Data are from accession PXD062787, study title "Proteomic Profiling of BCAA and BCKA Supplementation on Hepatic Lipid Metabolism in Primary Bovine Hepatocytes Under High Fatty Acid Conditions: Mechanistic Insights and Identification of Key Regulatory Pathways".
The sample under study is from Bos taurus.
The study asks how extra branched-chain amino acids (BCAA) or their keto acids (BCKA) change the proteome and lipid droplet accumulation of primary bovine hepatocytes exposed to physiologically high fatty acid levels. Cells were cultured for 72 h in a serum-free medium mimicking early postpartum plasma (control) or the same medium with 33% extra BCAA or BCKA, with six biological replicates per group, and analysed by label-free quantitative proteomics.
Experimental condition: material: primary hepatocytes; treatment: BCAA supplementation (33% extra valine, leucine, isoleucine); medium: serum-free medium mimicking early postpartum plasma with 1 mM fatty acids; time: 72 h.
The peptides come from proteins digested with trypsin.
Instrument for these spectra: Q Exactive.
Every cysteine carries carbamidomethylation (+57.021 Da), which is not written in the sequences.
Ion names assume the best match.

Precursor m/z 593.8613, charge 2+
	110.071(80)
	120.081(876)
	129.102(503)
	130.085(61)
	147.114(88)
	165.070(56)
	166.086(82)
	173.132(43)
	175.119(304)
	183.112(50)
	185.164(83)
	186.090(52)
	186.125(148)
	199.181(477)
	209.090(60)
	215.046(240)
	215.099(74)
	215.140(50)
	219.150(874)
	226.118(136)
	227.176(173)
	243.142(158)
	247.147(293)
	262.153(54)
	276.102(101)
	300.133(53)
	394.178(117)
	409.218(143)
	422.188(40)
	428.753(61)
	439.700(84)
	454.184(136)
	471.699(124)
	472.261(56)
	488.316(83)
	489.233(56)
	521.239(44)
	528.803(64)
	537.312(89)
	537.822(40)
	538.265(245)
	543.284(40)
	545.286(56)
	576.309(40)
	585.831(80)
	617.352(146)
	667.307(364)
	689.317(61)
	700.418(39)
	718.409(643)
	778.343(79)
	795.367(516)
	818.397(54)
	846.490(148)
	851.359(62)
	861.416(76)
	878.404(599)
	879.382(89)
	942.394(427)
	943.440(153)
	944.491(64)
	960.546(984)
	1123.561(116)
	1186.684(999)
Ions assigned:
175.12  y(1)
488.32  y(4)
617.35  y(5)
718.41  y(6)
846.49  y(7)
960.55  y(8)
537.31  y(9)(2+)
227.18  b(2)
472.26  y(8)-NH3(2+)
528.80  y(9)-NH3(2+)
199.18  a(2)
Proposed sequence: IINKTETLVR, probability 0.99
Modified residues: none; Formula: C52H95N15O16; Calculated mass: 1185.7081 Da; Bond coverage: 7 of 9; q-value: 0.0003; From protein: Phosphoserine aminotransferase (PSAT1, A0A3S5ZPF7); Location: 120-129; Precursor neutral mass: 1185.708 Da